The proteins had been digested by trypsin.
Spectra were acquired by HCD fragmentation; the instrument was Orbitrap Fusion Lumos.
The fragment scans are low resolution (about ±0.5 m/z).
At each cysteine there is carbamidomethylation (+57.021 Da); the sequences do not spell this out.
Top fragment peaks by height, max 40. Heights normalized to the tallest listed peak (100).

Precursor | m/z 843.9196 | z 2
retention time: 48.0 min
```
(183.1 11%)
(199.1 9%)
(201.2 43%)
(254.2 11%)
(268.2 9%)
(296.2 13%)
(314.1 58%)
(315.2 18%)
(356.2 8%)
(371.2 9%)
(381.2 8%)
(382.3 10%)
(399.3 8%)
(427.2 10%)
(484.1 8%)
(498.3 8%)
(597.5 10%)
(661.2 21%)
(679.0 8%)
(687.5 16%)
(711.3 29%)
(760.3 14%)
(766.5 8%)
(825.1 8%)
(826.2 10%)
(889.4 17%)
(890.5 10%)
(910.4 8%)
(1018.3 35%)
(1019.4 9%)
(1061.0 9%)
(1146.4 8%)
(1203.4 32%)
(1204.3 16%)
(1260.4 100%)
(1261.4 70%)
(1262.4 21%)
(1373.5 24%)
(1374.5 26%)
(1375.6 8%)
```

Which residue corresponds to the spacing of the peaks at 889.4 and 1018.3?
Measured gap 128.9 versus residue mass 129.0: a match to glutamate (E).

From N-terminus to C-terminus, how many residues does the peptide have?
15 residues.

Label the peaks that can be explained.
1260.4 = y11 | 1261.4 = y11 iso1 | 314.1 = b3 | 201.2 = b2 | 1018.3 = y8 | 1203.4 = y10 | 1374.5 = y12 iso1 | 1373.5 = y12 | 661.2 = y5 | 889.4 = y7 | 687.5 = y12²⁺ | 1204.3 = y10 iso1 | 760.3 = y6 | 296.2 = b3-H2O | 254.2 = y2 | 890.5 = y7 iso1 | 427.2 = b4 | 1019.4 = y8 iso1 | 1146.4 = y9 | 484.1 = b5 | 910.4 = b9-NH3

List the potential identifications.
{"EALLGGQEEVDEYVK[+8.0142]": 0.99}

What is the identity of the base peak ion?
m/z 1260.4 represents y11, namely the last 11 residues (GGQEEVDEYVK), charge 1+.

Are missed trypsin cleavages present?
No site was missed.

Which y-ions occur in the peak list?
y2, y5, y6, y7, y8, y9, y10, y11 and y12.